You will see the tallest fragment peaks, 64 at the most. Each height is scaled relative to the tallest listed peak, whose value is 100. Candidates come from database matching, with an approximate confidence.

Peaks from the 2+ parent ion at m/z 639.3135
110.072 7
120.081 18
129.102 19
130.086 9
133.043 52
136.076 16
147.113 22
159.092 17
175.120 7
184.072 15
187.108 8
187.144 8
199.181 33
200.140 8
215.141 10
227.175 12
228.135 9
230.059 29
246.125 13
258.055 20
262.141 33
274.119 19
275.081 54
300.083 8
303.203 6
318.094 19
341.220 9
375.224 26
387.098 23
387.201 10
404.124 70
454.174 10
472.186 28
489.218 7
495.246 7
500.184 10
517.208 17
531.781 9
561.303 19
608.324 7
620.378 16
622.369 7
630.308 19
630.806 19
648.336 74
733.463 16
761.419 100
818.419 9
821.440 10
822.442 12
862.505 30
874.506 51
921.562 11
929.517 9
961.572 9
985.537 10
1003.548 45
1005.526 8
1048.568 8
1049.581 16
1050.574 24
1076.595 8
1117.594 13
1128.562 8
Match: C[Carbamidomethyl]NEIISWLDK (firm)
Modified residues: carbamidomethylation on C1 | Molecular formula: C56H88N14O18S | Mass error: +0.2 ppm | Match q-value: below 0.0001 | Source protein: Heat shock cognate 71 kDa protein (Hspa8, P63017) | Protein positions: 574-583 | Neutral mass: 1276.612 Da
Annotated peaks: 147.113 = y1, 262.141 = y2, 375.224 = y3, 561.303 = y4, 648.336 = y5, 761.419 = y6, 874.506 = y7, 1003.548 = y8, 1117.594 = y9, 275.081 = b2, 404.124 = b3, 517.208 = b4, 129.102 = y1-H2O, 130.086 = y1-NH3, 985.537 = y8-H2O, 258.055 = b2-NH3, 387.098 = b3-NH3, 500.184 = b4-NH3, 133.043 = a1, 630.308 = parent-H2O(2+), 630.806 = parent-NH3(2+), 199.181 = int II-CO, 227.175 = int II, 246.125 = int SW-CO, 274.119 = int SW, 387.201 = int ISW, 159.092 = immonium W

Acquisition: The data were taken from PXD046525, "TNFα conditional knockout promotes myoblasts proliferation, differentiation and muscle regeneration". This sample is of Mus musculus origin. Experimental condition: material: primary myoblasts; genotype: floxed control (Tnf flox); time: 2 days differentiation; extract: nuclear protein fraction. Peptides were generated by digestion with trypsin. Mass spectrometer: Orbitrap Exploris 480. Fragmentation method: HCD.